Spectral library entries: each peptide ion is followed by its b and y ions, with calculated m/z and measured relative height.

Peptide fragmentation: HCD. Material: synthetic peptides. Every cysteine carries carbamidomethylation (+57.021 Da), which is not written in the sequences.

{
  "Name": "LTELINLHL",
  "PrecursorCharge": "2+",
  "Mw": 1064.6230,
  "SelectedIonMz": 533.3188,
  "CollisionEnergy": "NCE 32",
  "mass": [132.10, 215.14, 269.16, 344.18, 382.24, 476.78, 496.29, 609.37, 722.46, 851.50, 934.54, 952.55],
  "relInt": [23, 57, 100, 24, 21, 12, 57, 68, 67, 89, 10, 41],
  "label": ["y1", "b2", "y2", "b3", "y3", "y8 2+", "y4", "y5", "y6", "y7", "b8", "y8"]
}

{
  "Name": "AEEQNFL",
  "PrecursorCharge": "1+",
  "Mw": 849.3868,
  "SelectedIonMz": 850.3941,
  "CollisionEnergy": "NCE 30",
  "mass": [201.09, 279.17, 330.13, 393.21, 458.19, 521.27, 572.23, 719.30],
  "relInt": [100, 28, 57, 11, 35, 6, 36, 56],
  "label": ["b2", "y2", "b3", "y3", "b4", "y4", "b5", "b6"]
}

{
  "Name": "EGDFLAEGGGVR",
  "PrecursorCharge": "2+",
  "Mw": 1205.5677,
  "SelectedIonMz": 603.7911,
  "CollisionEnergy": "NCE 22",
  "mass": [175.12, 187.07, 302.10, 331.21, 379.71, 388.23, 445.25, 449.17, 453.25, 562.25, 574.29, 633.29, 645.33, 758.42, 762.33, 905.48, 1020.51],
  "relInt": [3, 1, 10, 2, 2, 5, 33, 9, 3, 16, 44, 8, 100, 30, 4, 8, 3],
  "label": ["y1", "b2", "b3", "y3", "y8 2+", "y4", "y5", "b4", "y9 2+", "b5", "y6", "b6", "y7", "y8", "b7", "y9", "y10"]
}

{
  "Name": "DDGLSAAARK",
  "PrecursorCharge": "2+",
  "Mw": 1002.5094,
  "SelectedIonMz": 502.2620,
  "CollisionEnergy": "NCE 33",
  "mass": [147.11, 231.06, 288.08, 302.18, 303.21, 358.72, 374.25, 387.24, 401.17, 444.75, 445.29, 488.20, 516.33, 603.36, 716.44, 773.46],
  "relInt": [1, 22, 57, 6, 2, 3, 6, 12, 4, 5, 16, 2, 29, 100, 7, 13],
  "label": ["y1", "b2", "b3", "y6 2+", "y2", "y7 2+", "y3", "y8 2+", "b4", "y9 2+", "y4", "b5", "y5", "y6", "y7", "y8"]
}

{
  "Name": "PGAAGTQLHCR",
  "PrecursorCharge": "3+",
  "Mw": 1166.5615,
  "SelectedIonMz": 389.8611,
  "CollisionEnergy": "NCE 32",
  "mass": [155.08, 175.12, 226.12, 236.61, 293.15, 297.16, 335.15, 354.18, 357.18, 407.70, 436.21, 471.73, 472.21, 507.25, 535.76, 583.28, 585.29, 713.35, 814.40, 871.42, 942.46],
  "relInt": [49, 27, 21, 23, 4, 11, 53, 10, 4, 12, 23, 20, 100, 6, 9, 4, 71, 37, 18, 41, 22],
  "label": ["b2", "y1", "b3", "y3 2+", "y4 2+", "b4", "y2", "b5", "y5 2+", "y6 2+", "y7 2+", "y8 2+", "y3", "y9 2+", "y10 2+", "b7", "y4", "y5", "y6", "y7", "y8"]
}

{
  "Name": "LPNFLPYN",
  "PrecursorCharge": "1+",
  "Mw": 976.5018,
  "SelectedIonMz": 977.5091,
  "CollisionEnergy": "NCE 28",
  "mass": [211.14, 296.12, 325.19, 393.18, 472.26, 506.26, 585.34, 682.39, 845.46],
  "relInt": [6, 4, 12, 54, 100, 12, 63, 4, 4],
  "label": ["b2", "y2", "b3", "y3", "b4", "y4", "b5", "b6", "b7"]
}

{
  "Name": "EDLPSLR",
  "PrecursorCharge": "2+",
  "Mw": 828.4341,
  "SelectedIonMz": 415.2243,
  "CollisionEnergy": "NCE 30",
  "mass": [175.12, 236.65, 245.08, 288.20, 375.24, 472.29, 585.37, 700.40],
  "relInt": [10, 40, 19, 4, 23, 100, 12, 3],
  "label": ["y1", "y4 2+", "b2", "y2", "y3", "y4", "y5", "y6"]
}